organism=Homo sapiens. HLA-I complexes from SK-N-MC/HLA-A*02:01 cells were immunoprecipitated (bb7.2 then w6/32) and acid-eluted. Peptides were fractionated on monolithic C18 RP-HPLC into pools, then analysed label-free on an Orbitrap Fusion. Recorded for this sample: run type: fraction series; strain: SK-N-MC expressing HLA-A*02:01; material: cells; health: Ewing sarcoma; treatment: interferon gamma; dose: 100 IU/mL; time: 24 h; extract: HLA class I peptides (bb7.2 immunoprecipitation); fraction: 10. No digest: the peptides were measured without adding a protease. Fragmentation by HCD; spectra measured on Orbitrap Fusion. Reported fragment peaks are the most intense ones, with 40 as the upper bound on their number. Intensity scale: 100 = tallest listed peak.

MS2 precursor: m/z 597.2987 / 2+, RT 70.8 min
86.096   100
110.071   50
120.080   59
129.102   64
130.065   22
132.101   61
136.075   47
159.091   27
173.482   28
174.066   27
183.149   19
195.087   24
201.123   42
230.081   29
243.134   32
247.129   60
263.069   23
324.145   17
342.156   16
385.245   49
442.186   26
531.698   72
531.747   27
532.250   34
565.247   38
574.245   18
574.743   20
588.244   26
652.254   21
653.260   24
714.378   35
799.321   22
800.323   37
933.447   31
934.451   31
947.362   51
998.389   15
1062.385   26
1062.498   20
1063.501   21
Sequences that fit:
- KLVDSM(+15.99)GWEL 60%
Observed mass: 1192.583 Da
Matched peaks: y(1) at 132.101, b(8) at 933.447, b(9) at 1062.498, b(9)++ at 531.747, y(2)-H2O at 243.134, L/I immonium at 86.096, W immonium at 159.091, b(9)++ M+1 at 532.250, b(8) M+1 at 934.451, b(9) M+1 at 1063.501